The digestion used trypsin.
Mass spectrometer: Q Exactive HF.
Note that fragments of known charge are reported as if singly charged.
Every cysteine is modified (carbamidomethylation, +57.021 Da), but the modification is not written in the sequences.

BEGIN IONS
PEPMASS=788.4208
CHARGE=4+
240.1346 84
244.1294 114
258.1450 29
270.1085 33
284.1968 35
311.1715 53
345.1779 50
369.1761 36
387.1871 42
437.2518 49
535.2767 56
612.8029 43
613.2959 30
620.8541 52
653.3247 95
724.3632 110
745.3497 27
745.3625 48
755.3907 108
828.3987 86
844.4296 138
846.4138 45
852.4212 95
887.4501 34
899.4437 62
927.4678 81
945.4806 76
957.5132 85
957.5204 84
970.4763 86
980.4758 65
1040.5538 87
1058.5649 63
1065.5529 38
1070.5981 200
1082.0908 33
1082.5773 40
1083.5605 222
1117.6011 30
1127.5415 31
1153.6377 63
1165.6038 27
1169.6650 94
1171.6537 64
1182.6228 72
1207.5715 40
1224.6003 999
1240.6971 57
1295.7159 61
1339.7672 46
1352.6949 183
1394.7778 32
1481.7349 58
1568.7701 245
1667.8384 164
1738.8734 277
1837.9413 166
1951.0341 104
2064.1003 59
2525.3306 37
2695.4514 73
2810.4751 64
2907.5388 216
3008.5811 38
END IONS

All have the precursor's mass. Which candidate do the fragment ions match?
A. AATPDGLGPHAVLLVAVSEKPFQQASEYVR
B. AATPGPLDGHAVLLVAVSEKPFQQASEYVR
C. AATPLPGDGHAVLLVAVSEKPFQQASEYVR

Choice A (AATPDGLGPHAVLLVAVSEKPFQQASEYVR).

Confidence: 99%
Identified fragments: 240.1346 = int(EK-H2O), 244.1294 = b3, 258.1450 = int(EK), 270.1085 = int(PDG), 284.1968 = int(AVL), 345.1779 = int(SEK), 387.1871 = int(AVSE), 437.2518 = y3, 535.2767 = b12-H2O++, 612.8029 = y10++, 653.3247 = y5, 724.3632 = y6, 852.4212 = y7, 899.4437 = b10-H2O, 970.4763 = b11-H2O, 980.4758 = y8, 1082.0908 = y19++, 1117.6011 = y20++, 1127.5415 = y9, 1182.6228 = b13-H2O, 1207.5715 = y10-NH3, 1224.6003 = y10, 1295.7159 = b14-H2O, 1352.6949 = y11, 1394.7778 = b15-H2O, 1481.7349 = y12, 1568.7701 = y13, 1667.8384 = y14, 1738.8734 = y15, 1837.9413 = y16, 1951.0341 = y17, 2064.1003 = y18, 2525.3306 = y23, 2695.4514 = y25, 2810.4751 = y26, 2907.5388 = y27, 3008.5811 = y28